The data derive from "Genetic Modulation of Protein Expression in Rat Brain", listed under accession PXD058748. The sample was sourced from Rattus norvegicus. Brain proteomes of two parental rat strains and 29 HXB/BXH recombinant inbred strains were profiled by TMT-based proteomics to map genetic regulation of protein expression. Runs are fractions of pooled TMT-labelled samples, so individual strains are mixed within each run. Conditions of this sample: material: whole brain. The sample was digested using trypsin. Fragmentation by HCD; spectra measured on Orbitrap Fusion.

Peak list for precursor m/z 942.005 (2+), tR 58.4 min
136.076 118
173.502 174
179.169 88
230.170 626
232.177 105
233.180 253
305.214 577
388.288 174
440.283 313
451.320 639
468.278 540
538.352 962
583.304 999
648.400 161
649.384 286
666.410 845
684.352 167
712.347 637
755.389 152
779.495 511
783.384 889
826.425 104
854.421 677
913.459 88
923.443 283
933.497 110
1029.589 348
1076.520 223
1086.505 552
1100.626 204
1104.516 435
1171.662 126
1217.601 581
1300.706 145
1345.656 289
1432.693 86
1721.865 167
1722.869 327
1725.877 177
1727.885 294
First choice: (tmtpro)-YDEAASYIQSK(tmtpro) (prob. 0.99)
PTMs: a TMTpro tag on the N-terminus and a TMTpro tag on K11
Matched intensity: 83%
Bonds covered: 9 of 10
Observed mass: 1881.995 Da
Explained peaks: 136.076 is imm Y | 305.214 is cleaved tag | 440.283 is a1+ | 451.320 is y1+ | 468.278 is b1+ | 538.352 is y2+ | 583.304 is b2+ | 648.400 is y3-H2O+ | 649.384 is y3-NH3+ | 666.410 is y3+ | 684.352 is a3+ | 712.347 is b3+ | 755.389 is a4+ | 779.495 is y4+ | 783.384 is b4+ | 826.425 is a5+ | 854.421 is b5+ | 923.443 is b6-H2O+ | 933.497 is p-NH3++ | 1029.589 is y6+ | 1076.520 is a7+ | 1086.505 is b7-H2O+ | 1100.626 is y7+ | 1104.516 is b7+ | 1171.662 is y8+ | 1217.601 is b8+ | 1300.706 is y9+ | 1345.656 is b9+ | 1432.693 is b10+